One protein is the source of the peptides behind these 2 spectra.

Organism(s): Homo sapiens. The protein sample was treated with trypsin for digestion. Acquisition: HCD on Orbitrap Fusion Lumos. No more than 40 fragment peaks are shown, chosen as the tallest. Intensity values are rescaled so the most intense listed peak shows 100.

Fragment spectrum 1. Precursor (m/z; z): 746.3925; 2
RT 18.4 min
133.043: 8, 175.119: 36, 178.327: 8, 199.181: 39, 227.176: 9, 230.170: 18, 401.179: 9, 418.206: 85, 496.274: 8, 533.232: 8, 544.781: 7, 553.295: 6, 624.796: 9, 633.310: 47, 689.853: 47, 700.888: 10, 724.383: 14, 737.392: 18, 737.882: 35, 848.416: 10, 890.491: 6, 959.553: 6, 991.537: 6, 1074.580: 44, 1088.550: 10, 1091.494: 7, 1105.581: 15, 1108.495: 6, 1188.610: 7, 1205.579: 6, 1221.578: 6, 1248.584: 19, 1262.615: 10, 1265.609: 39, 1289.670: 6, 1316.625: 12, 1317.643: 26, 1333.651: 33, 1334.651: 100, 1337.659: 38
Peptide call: IIC[+57.0215]NTK[+229.1629]DNER
Posterior probability: 99%
Ion assignments:
133.043	Imm-C(cam)
175.119	y1
199.181	a2
227.176	b2
230.170	cleaved tag
401.179	y3-NH3
418.206	y3
496.274	y6++
533.232	y4
544.781	y7-NH3++
553.295	y7++
624.796	y8-NH3++
633.310	y8++
689.853	y9++
737.392	precursor-H2O++
737.882	precursor-NH3++
890.491	y5
959.553	b6
991.537	y6
1074.580	b7
1088.550	y7-NH3
1105.581	y7
1248.584	y8-NH3
1265.609	y8

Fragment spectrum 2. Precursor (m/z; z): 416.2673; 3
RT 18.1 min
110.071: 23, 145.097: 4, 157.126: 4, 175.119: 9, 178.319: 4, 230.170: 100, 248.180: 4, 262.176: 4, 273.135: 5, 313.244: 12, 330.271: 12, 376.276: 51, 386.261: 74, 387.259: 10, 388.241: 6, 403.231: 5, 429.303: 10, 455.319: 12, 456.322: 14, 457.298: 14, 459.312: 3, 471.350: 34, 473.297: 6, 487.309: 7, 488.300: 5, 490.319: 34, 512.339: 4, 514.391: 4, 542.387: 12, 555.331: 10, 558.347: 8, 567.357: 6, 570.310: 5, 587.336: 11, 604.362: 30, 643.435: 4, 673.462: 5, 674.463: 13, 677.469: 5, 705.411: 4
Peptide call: IK[+229.1629]ATNNK[+229.1629]
Posterior probability: 99%
Ion assignments:
230.170	cleaved tag
376.276	y1
471.350	b2
473.297	y2-NH3
490.319	y2
514.391	a3
542.387	b3
558.347	y6-H2O++
567.357	y6++
587.336	y3-NH3
604.362	y3
643.435	b4
705.411	y4

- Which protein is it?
  Thioredoxin reductase 1, cytoplasmic (TXNRD1, Q16881).

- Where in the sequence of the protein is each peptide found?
  IKATNNK (290-296), IICNTKDNER (575-584).

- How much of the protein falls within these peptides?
  Sequence coverage is 3% (17 of 649 residues).